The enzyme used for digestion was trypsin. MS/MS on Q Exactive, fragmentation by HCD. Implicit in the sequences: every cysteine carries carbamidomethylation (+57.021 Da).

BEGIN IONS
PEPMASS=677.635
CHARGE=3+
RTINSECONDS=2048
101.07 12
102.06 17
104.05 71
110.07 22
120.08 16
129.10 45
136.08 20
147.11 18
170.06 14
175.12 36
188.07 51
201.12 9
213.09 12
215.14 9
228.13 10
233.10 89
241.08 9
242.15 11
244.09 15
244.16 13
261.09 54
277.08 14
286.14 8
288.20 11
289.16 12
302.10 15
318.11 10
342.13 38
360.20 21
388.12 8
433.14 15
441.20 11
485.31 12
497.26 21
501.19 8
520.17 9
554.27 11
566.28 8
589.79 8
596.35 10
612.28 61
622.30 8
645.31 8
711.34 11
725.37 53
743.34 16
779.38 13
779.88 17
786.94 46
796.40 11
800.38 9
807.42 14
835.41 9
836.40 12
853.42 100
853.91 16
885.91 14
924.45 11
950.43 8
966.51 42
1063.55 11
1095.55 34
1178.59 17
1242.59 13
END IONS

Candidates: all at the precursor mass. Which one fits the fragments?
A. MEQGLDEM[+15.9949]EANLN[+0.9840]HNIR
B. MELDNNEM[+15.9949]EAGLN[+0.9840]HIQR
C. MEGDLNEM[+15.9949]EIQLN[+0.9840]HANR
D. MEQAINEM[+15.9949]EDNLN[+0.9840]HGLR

Pick C, MEGDLNEM[+15.9949]EIQLN[+0.9840]HANR.

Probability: 99%
Peaks accounted for: 853.42: y7 | 233.10: a2 | 104.05: imm. M | 612.28: y5 | 261.09: b2 | 725.37: y6 | 966.51: y8 | 175.12: y1 | 1095.55: y9 | 110.07: imm. H | 497.26: y4 | 360.20: y3 | 1178.59: y10-CH4SO | 102.06: imm. E | 853.91: y15-CH4SO++ | 743.34: y12++ | 302.10: int(EGD) | 244.09: int(NE) | 433.14: b4 | 885.91: y15++ | 277.08: int(EM[+15.9949]) | 1242.59: y10 | 289.16: y2 | 101.07: imm. Q | 836.40: y7-NH3 | 711.34: y12-CH4SO++ | 242.15: int(IQ) | 318.11: b3 | 228.13: int(LN) | 520.17: int(NEM[+15.9949]E) | 286.14: int(GDL) | 950.43: y16++